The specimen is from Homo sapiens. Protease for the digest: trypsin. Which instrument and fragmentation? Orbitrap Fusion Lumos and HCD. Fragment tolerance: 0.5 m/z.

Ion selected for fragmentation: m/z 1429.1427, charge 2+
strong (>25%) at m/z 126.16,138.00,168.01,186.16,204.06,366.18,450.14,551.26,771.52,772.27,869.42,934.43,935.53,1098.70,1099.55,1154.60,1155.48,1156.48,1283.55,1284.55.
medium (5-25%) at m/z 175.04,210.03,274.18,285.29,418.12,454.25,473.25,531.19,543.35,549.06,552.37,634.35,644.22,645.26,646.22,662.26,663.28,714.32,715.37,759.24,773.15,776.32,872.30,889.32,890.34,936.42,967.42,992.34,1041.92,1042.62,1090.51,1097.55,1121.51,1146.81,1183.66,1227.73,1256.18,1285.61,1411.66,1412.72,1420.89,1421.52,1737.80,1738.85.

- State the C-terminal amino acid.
  Arginine, symbol R.

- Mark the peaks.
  {"y20++": 1155.48, "y7": 771.52, "y10": 1154.60, "y8": 934.43, "y19++": 1098.70, "y11": 1283.55, "y11 isotope": 1284.55, "y5": 551.26, "y8 isotope": 935.53, "y4": 450.14, "b9": 889.32, "b6": 549.06, "y1": 175.04, "b7-H2O": 644.22, "y12": 1411.66, "y12 isotope": 1412.72, "a7": 634.35, "b8": 776.32, "b9-NH3": 872.30, "b8-NH3": 759.24, "y21++": 1183.66, "b7": 662.26, "y6": 714.32, "b10": 992.34, "b11": 1121.51, "b6-H2O": 531.19, "y5 isotope": 552.37, "y9": 1097.55}

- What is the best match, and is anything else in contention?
  LCMGSGLNLCEPNNKEGYYGYTGAFR
Reliability: confident

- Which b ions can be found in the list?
  b6, b7, b8, b9, b10 and b11.

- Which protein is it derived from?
  Serotransferrin (TF, P02787), residues 516 to 541.

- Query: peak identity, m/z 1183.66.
  m/z: 1183.66 | Ion: y21++ | Description: the last 21 residues (GLNLCEPNNKEGYYGYTGAFR), charge 2+

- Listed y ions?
  y1, y4, y5, y6, y7, y8, y9, y10, y11, y12, y19, y20 and y21.